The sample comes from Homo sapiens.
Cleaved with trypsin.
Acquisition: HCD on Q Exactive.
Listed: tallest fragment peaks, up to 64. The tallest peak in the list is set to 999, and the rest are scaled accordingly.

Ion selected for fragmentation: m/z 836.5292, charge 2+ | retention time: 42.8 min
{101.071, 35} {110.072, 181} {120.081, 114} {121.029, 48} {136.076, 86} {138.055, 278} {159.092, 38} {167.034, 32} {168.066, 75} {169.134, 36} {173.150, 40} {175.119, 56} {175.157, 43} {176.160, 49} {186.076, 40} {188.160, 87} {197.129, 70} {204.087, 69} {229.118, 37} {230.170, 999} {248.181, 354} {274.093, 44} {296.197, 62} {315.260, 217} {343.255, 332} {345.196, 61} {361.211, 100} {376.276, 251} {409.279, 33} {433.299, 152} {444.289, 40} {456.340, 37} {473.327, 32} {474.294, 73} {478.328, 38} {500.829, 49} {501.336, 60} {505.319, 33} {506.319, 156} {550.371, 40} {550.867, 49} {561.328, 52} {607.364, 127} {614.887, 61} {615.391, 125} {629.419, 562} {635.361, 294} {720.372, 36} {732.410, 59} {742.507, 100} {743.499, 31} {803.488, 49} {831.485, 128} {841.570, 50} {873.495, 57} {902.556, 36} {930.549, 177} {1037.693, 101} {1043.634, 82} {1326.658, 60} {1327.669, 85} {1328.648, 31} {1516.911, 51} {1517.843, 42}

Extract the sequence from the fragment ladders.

The precursor m/z of 836.5292 at charge 2+ translates to a neutral mass of 1671.044 Da.

y ladder from the C-terminus, baseline water + proton = 19.018:
y1 376.276: +357.258 = K(+229.16)
y2 433.299: +57.023 = G
y4 629.419: +196.120 = a gap that fits P + V (order open)
y5 742.507: +113.088 = L/I
y6 841.570: +99.063 = V
y8 1037.693: +196.123 = a gap that fits P + V (order open)
Delta (MH+ - last y): 634.36 = a stretch of undetermined residues

b ions in order from the N-terminus, measured from a proton (1.007):
b1 343.255: +342.248 = L/I with the terminal +229.16
b2 506.319: +163.064 = Y
b3 635.361: +129.042 = E
b4 732.410: +97.049 = P
b5 831.485: +99.075 = V
b6 930.549: +99.064 = V
b7 1043.634: +113.085 = L/I

Reading, N- to C-terminus: (+229.16)-LYEPVVL{196.120}GK(+229.16) (unresolved stretches are given as masses). I and L are not distinguished.

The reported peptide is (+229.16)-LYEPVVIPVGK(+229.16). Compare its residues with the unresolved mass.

196.120 = PV (calculated 196.121)
Its calculated mass is 1671.038 Da, and the precursor gives 1671.044.

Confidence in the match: confident
Peaks accounted for: 136.076: immonium Y, 169.134: internal PV-CO, 197.129: internal PV, 230.170: whole tag, 296.197: internal PVV, 315.260: a1, 343.255: b1, 376.276: y1, 409.279: internal PVVI, 433.299: y2, 478.328: a2, 506.319: b2, 607.364: a3, 629.419: y4, 635.361: b3, 732.410: b4, 742.507: y5, 803.488: a5, 831.485: b5, 841.570: y6, 902.556: a6, 930.549: b6, 1037.693: y8, 1043.634: b7